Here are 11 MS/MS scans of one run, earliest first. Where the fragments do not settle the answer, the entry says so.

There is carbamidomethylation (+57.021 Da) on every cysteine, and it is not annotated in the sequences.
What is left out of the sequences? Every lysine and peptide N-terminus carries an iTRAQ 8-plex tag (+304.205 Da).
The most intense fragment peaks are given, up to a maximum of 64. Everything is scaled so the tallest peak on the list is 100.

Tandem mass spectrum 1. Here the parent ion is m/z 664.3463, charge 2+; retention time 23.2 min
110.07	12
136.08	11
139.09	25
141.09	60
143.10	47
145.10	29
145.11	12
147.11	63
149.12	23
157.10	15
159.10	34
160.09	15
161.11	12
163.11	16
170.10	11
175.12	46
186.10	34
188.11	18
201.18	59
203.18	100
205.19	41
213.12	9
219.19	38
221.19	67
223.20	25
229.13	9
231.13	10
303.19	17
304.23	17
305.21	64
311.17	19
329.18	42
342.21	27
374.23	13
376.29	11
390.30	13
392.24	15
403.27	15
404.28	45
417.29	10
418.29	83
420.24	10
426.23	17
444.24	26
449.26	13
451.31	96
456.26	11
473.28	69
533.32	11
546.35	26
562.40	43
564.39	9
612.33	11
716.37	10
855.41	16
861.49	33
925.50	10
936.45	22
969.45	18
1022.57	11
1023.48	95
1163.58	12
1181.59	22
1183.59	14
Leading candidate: SGYQDNIAR
Certainty: very strong
Not ruled out: none
Mods: only the fixed ones | Intensity explained: 15% | Peptide ends: one end was not made by the enzyme
Labelled peaks: 136.08 [imm. Y], 175.12 [y(1)], 229.13 [y(2)-NH3], 342.21 [y(3)-NH3], 392.24 [b(1)], 449.26 [b(2)], 456.26 [y(4)-NH3], 473.28 [y(4)], 612.33 [b(3)], 716.37 [y(6)], 855.41 [b(5)], 936.45 [y(8)], 969.45 [b(6)]

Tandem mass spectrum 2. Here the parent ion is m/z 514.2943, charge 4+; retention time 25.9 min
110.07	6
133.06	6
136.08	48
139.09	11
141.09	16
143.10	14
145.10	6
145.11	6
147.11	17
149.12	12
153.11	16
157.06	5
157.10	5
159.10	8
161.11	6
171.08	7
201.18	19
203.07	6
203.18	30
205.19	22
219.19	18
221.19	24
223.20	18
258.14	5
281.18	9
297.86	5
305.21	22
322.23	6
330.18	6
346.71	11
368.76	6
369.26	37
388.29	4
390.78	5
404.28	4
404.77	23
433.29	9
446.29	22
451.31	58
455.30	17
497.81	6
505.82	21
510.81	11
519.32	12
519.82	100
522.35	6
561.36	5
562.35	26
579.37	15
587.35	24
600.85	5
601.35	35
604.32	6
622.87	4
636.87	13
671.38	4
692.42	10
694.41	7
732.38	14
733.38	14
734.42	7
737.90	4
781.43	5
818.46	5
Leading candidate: KATEYASDQK via the M+1 peak
Certainty: very strong
Not ruled out: none
Mods: only the fixed ones | Intensity explained: 49%
Labelled peaks: 136.08 [imm. Y], 305.21 [whole tag], 369.26 [b(1)++], 404.77 [b(2)++], 446.29 [b(3)-H2O++], 451.31 [y(1)], 455.30 [b(3)++], 510.81 [b(4)-H2O++], 519.82 [b(4)++], 561.36 [y(2)-H2O], 562.35 [y(2)-NH3], 579.37 [y(2)], 601.35 [b(5)++], 636.87 [b(6)++], 671.38 [b(7)-H2O++], 694.41 [y(3)], 737.90 [b(8)++], 781.43 [y(4)]

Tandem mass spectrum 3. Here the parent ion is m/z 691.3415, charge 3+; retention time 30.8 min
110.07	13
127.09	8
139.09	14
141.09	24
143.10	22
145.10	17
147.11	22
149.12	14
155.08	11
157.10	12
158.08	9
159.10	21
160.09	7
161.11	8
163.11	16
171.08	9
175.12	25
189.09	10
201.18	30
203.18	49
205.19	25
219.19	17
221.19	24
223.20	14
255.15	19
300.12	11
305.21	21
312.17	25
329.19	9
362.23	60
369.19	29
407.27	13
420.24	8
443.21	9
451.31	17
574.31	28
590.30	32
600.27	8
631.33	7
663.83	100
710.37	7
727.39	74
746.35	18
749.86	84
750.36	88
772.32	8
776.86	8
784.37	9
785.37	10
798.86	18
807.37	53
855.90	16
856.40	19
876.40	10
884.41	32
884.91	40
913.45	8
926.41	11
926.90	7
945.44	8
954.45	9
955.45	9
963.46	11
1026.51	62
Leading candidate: GPN(deam)GDSGRP(ox)GEPGLMGPR
Certainty: moderate
Not ruled out: none
Labelled peaks: 127.09 [int. PG-CO], 155.08 [int. PG], 171.08 [int. P(ox)G], 175.12 [y(1)], 255.15 [y(2)-NH3], 300.12 [int. P(ox)GE], 312.17 [y(3)-NH3], 329.19 [y(3)], 362.23 [b(1)], 443.21 [y(4)-NH3], 574.31 [b(3)], 600.27 [b(10)-NH3++], 631.33 [b(4)], 663.83 [y(13)++], 710.37 [y(7)-NH3], 727.39 [y(7)], 746.35 [b(5)], 749.86 [y(15)++], 750.36 [b(13)++], 798.86 [y(16)-NH3++], 807.37 [y(16)++], 855.90 [y(17)++], 856.40 [y(17)++ 13C], 913.45 [y(9)], 1026.51 [y(10)]

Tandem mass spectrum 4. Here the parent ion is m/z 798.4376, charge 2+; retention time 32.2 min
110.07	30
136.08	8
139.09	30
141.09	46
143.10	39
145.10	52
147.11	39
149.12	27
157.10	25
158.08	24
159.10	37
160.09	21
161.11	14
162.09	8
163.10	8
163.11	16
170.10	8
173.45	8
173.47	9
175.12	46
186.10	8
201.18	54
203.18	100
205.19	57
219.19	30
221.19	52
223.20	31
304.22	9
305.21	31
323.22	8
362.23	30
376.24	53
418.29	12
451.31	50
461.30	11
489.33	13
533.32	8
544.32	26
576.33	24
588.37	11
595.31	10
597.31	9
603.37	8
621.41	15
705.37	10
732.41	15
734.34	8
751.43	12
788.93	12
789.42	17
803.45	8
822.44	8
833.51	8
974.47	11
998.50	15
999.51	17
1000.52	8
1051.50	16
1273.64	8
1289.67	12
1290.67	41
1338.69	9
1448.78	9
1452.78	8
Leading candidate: GVDEGPDGLK via the M+1 peak
Certainty: moderate
Not ruled out: none
Labelled peaks: 305.21 [whole tag], 362.23 [b(1)], 451.31 [y(1)], 461.30 [b(2)], 576.33 [b(3)], 621.41 [y(3)], 705.37 [b(4)], 789.42 [parent-NH3++], 833.51 [y(5)], 974.47 [b(7)]

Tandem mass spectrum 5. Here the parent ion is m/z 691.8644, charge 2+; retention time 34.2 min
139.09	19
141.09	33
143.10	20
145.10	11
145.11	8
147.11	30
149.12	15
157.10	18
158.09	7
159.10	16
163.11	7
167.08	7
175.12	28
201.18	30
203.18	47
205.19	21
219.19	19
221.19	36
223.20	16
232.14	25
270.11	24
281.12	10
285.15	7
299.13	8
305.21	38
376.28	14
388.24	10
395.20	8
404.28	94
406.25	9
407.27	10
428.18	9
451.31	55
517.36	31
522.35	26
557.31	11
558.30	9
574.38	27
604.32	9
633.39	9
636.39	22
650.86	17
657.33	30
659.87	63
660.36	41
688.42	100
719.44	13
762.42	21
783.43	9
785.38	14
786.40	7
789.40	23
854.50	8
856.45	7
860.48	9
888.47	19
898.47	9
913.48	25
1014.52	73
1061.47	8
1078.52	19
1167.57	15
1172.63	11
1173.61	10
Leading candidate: TGGLELM(ox)EGR
Certainty: moderate
Not ruled out: none
Labelled peaks: 158.09 [y(1)-NH3], 175.12 [y(1)], 232.14 [y(2)], 406.25 [b(1)], 633.39 [b(4)], 659.87 [parent-CH4SO++], 762.42 [b(5)], 856.45 [y(8)-CH4SO], 913.48 [y(9)-CH4SO]

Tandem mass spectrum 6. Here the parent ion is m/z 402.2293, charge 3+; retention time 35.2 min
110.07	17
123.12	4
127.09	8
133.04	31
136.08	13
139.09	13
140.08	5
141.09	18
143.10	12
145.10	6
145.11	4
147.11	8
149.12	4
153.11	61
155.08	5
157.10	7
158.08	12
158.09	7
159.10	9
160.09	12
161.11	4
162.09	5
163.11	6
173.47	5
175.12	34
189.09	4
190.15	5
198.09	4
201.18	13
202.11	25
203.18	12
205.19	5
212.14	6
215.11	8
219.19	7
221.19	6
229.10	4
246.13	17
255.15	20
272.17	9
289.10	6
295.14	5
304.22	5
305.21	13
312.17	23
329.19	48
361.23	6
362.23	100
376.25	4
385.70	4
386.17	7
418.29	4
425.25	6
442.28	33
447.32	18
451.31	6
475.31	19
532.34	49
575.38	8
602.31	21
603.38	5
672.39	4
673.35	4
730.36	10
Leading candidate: GLGACLGPR
Certainty: very strong
Not ruled out: none
Mods: only the fixed ones | Intensity explained: 53% | Peptide ends: one end was not made by the enzyme
Labelled peaks: 127.09 [int. GP-CO], 133.04 [imm. C(cam)], 155.08 [int. GP], 158.09 [y(1)-NH3], 175.12 [y(1)], 255.15 [y(2)-NH3], 272.17 [y(2)], 289.10 [int. GAC], 312.17 [y(3)-NH3], 329.19 [y(3)], 362.23 [b(1)], 425.25 [y(4)-NH3], 442.28 [y(4)], 447.32 [a(2)], 475.31 [b(2)], 532.34 [b(3)], 602.31 [y(5)], 603.38 [b(4)], 673.35 [y(6)], 730.36 [y(7)]

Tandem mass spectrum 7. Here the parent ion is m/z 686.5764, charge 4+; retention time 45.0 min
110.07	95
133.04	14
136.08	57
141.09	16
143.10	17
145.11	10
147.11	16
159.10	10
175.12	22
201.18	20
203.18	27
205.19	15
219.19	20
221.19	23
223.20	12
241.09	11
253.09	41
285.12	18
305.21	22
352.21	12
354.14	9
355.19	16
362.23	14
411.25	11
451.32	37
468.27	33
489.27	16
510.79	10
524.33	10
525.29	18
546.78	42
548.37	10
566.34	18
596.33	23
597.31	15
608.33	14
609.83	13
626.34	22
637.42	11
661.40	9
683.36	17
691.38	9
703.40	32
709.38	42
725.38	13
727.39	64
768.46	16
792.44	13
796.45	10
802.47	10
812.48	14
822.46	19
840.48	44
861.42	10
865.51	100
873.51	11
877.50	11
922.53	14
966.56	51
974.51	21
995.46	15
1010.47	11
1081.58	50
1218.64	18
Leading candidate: YQEDTCYGDAGSAFAVHDK via the M+1 peak
Certainty: very strong
Not ruled out: none
Mods: only the fixed ones | Intensity explained: 27%
Labelled peaks: 110.07 [imm. H], 133.04 [imm. C(cam)], 136.08 [imm. Y], 352.21 [y(3)++], 451.32 [y(1)], 468.27 [b(1)], 510.79 [y(6)++], 566.34 [y(2)], 596.33 [b(2)], 609.83 [y(9)-NH3++], 703.40 [y(3)], 725.38 [b(3)], 802.47 [y(4)], 873.51 [y(5)], 1218.64 [y(9)-NH3]

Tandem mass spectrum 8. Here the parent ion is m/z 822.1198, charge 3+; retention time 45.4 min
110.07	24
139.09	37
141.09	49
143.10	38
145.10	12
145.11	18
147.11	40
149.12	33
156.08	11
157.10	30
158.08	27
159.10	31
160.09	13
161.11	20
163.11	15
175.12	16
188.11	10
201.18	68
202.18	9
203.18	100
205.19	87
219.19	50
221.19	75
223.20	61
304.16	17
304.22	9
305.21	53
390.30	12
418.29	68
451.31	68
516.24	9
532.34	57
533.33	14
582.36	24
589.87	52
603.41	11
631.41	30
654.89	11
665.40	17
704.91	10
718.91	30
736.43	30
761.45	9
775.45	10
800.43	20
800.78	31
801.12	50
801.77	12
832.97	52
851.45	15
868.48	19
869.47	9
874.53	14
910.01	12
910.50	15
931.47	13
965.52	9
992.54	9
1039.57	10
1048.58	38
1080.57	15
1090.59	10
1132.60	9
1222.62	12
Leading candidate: LNVKN(deam)EELDAM(ox)MK
Certainty: strong
Not ruled out: none
Mods: deamidation on N5 and oxidation on M11 | Intensity explained: 34%
Labelled peaks: 390.30 [a(1)], 418.29 [b(1)], 451.31 [y(1)], 532.34 [b(2)], 582.36 [y(2)], 589.87 [b(5)++], 603.41 [a(3)], 631.41 [b(3)], 718.91 [b(7)++], 736.43 [y(4)-CH4SO], 761.45 [int. NVKN(deam)], 775.45 [b(8)++], 800.43 [y(4)], 800.78 [parent-CH4SO+++], 801.12 [parent-CH4SO+++ 13C], 832.97 [b(9)++], 851.45 [y(5)-CH4SO], 868.48 [b(10)++], 1222.62 [y(8)-CH4SO]

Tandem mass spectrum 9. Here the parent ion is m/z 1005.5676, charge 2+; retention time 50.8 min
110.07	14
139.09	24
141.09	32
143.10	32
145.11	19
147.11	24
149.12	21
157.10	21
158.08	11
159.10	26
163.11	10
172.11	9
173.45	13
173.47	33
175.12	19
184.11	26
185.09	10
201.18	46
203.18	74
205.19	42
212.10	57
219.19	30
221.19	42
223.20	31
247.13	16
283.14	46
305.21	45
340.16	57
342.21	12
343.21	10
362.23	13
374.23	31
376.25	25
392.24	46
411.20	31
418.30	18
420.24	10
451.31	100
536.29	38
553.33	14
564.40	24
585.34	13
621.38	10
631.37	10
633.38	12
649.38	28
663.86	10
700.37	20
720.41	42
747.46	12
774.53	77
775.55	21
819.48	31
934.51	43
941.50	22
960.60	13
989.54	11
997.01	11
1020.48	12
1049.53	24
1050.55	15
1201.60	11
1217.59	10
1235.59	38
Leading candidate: SGSLAVDN(deam)ADPILK via the M+1 peak
Certainty: strong
Not ruled out: none
Mods: deamidation on N8 | Intensity explained: 31%
Labelled peaks: 392.24 [b(1)], 451.31 [y(1)], 536.29 [b(3)], 564.40 [y(2)], 621.38 [a(4)], 631.37 [b(4)-H2O], 649.38 [b(4)], 720.41 [b(5)], 774.53 [y(4)], 819.48 [b(6)], 934.51 [b(7)], 960.60 [y(6)], 1049.53 [b(8)], 1217.59 [b(10)-H2O], 1235.59 [b(10)]

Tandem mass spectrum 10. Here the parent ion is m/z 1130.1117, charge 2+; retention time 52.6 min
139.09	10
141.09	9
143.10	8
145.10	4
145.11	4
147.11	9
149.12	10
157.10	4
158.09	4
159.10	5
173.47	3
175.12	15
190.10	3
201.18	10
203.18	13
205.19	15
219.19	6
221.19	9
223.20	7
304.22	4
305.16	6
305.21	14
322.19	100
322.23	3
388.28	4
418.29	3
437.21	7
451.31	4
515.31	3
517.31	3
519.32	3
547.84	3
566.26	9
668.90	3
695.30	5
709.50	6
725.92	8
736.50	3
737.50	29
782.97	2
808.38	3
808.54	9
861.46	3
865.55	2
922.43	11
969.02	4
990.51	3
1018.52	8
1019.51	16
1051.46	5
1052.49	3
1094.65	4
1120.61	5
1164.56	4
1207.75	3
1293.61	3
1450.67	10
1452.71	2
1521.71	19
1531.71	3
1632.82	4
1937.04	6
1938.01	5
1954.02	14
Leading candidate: KAGTQIENIEEDFR via the M+1 peak
Certainty: very strong
Not ruled out: none
Mods: only the fixed ones | Intensity explained: 53%
Labelled peaks: 158.09 [y(1)-NH3], 175.12 [y(1)], 305.16 [y(2)-NH3], 322.19 [y(2)], 437.21 [y(3)], 566.26 [y(4)], 668.90 [b(7)++], 695.30 [y(5)], 709.50 [a(1)], 725.92 [b(8)++], 737.50 [b(1)], 808.38 [y(6)], 808.54 [b(2)], 865.55 [b(3)], 922.43 [y(7)], 969.02 [b(12)++], 1051.46 [y(8)], 1120.61 [parent-H2O++], 1164.56 [y(9)], 1207.75 [b(6)], 1450.67 [y(12)], 1521.71 [y(13)], 1937.04 [b(12)]

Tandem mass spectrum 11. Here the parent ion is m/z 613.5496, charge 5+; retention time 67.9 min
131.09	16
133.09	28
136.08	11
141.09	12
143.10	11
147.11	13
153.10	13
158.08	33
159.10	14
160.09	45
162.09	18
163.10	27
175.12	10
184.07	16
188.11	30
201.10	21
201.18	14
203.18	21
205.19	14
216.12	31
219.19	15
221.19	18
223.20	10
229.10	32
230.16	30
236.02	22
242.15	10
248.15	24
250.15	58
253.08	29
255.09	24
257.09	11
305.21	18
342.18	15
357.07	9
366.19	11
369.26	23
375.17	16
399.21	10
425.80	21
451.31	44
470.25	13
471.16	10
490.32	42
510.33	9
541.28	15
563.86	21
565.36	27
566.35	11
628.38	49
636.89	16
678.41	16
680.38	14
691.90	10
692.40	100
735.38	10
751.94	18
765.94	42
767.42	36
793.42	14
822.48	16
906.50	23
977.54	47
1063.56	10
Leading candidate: KIEFEQFLPMLQAISN(deam)NK
Certainty: moderate
Not ruled out: KIEFEQFLPMLQAISNN(deam)K (very weak)
Labelled peaks (first sequence): 305.21 [whole tag], 342.18 [int. LPM], 369.26 [b(1)++], 425.80 [b(2)++], 451.31 [y(1)], 490.32 [b(3)++], 541.28 [int. PMLQA], 563.86 [b(4)++], 565.36 [y(2)], 628.38 [b(5)++], 680.38 [y(3)], 692.40 [b(6)++], 765.94 [b(7)++], 767.42 [y(4)], 822.48 [b(8)++]

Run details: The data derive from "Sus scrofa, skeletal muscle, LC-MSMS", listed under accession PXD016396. Sample source (organism): Sus scrofa domesticus. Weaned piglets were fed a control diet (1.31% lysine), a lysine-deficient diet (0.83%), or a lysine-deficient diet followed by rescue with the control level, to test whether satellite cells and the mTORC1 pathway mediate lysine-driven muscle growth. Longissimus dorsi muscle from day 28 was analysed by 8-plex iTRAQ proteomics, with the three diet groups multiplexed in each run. Sample details: run type: fraction series; strain: Duroc x Landrace x Large White crossbred; material: longissimus dorsi skeletal muscle; multiplexed diets: control (1.31% lysine), lysine deficiency (0.83% lysine), lysine rescue, pooled reference; fraction: 8. The enzyme used for digestion was trypsin. For these measurements the instrument was Orbitrap Fusion and fragmentation was done by HCD.